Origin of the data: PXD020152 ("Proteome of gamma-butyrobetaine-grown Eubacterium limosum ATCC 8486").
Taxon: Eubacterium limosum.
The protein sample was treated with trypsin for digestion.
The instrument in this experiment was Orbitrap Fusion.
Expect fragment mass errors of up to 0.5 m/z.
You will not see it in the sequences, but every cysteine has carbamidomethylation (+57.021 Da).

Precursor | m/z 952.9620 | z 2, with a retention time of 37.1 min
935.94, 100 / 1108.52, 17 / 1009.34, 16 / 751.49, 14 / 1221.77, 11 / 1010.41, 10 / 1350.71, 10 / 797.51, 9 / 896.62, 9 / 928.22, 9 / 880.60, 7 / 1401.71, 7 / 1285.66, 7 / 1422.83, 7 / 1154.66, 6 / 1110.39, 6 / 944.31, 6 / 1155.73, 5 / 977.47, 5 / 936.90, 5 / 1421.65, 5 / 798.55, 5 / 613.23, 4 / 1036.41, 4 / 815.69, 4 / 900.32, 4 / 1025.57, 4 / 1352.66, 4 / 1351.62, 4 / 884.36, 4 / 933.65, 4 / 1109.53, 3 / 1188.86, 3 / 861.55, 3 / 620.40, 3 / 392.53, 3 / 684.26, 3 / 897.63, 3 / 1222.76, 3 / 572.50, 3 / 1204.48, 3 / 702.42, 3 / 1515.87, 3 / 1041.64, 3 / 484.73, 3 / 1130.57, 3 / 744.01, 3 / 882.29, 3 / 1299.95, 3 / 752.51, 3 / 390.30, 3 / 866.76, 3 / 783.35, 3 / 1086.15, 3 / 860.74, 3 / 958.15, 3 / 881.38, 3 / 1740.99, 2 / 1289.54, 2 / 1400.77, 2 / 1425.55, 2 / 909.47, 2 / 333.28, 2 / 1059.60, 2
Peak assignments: 333.28 is y(3), 390.30 is y(4), 620.40 is y(6), 684.26 is b(7), 751.49 is y(7), 752.51 is y(7)+i, 797.51 is b(8), 798.55 is b(8)+i, 880.60 is y(8), 896.62 is b(9) or y(17)²⁺, 1009.34 is y(9), 1010.41 is y(9)+i, 1025.57 is b(10), 1108.52 is y(10), 1109.53 is y(10)+i, 1154.66 is b(11), 1155.73 is b(11)+i, 1221.77 is y(11), 1222.76 is y(11)+i, 1285.66 is b(12), 1350.71 is y(12), 1351.62 is y(12)+i, 1400.77 is b(13), 1421.65 is y(13), 1515.87 is b(14), 1740.99 is b(17)-H2O
Best match: LAEGLAEIVEEMN[+0.9840]DGSVK 98%
Calculated monoisotopic mass: 1903.9085 Da; Mass error: +0.5 ppm; Intensity explained: 42%; Bonds covered: 11 of 17; Protein: phosphoenolpyruvate--glycerone phosphotransferase (dhaM, A0AAC9QRG1); Residues: 15-32; Organism: Eubacterium limosum; Residues whose order the peaks leave open: L1-L5, S16-K18